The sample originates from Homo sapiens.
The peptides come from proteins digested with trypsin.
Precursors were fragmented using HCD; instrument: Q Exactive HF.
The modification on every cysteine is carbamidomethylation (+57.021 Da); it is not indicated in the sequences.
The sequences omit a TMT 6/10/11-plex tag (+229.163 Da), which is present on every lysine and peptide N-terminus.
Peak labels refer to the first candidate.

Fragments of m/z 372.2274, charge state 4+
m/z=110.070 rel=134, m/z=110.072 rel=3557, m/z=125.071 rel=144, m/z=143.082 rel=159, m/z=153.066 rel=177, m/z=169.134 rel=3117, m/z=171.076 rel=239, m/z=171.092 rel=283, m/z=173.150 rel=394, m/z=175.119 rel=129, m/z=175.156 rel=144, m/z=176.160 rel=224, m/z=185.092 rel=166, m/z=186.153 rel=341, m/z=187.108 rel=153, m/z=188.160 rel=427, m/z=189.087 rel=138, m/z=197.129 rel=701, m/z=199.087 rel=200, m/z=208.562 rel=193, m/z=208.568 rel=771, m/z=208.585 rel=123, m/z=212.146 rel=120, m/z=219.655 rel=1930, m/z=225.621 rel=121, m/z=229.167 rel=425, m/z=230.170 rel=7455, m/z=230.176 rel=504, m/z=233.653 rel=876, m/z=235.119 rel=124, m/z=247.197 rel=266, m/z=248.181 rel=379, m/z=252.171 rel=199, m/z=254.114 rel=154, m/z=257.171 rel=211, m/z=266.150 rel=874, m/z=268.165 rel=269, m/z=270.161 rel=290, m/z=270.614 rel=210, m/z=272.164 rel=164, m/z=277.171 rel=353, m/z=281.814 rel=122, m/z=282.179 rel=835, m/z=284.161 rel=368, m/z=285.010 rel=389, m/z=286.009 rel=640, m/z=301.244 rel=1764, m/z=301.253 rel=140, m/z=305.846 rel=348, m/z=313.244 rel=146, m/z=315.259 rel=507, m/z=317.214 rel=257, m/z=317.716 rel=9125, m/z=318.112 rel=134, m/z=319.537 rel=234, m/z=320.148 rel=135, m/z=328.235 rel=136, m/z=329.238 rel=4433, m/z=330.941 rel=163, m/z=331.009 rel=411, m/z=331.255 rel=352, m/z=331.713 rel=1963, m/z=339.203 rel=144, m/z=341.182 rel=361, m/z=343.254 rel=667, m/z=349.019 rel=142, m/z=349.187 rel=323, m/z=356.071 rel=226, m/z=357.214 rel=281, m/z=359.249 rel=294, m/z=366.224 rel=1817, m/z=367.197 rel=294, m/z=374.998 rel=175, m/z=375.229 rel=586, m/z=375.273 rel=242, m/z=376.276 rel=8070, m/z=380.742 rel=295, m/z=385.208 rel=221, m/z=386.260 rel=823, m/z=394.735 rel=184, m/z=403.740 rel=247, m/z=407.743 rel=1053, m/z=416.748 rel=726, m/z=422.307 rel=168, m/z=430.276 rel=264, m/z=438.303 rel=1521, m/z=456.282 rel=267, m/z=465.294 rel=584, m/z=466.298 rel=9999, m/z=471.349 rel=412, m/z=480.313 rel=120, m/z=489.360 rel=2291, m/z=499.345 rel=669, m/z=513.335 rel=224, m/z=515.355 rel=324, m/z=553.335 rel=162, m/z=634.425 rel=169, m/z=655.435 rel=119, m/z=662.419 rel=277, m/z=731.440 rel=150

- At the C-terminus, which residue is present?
  K, lysine.

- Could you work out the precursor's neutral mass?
  Applying (m/z − 1.00728) × 4 yields 1484.880 Da.

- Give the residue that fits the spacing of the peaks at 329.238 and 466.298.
  The match is histidine (H): gap 137.060, residue mass 137.059.

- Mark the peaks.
  376.276 y1 +K; 489.360 y2 +I; 329.238 b1 +V; 466.298 b2 +H; 233.653 b2++; 282.179 b3++ +P; 662.419 b4 +V; 331.713 b4++; 375.229 b5++ +S; 359.249 y1-NH3; 471.349 y2-H2O; 403.740 y5-H2O++; 731.440 b5-H2O; 366.224 b5-H2O++; 416.748 b6-H2O++; 301.244 a1; 438.303 a2; 634.425 a4; 169.134 int PV-CO; 171.076 int ST-H2O; 187.108 int VS; 189.087 int ST; 197.129 int PV; 235.119 int HP; 266.150 int PVS-H2O; 284.161 int PVS; 385.208 int PVST; 110.072 H immonium; 230.170 intact tag

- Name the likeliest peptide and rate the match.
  {"VHPVSTM[Oxidation]IK": "99%"}

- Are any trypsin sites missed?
  No missed sites.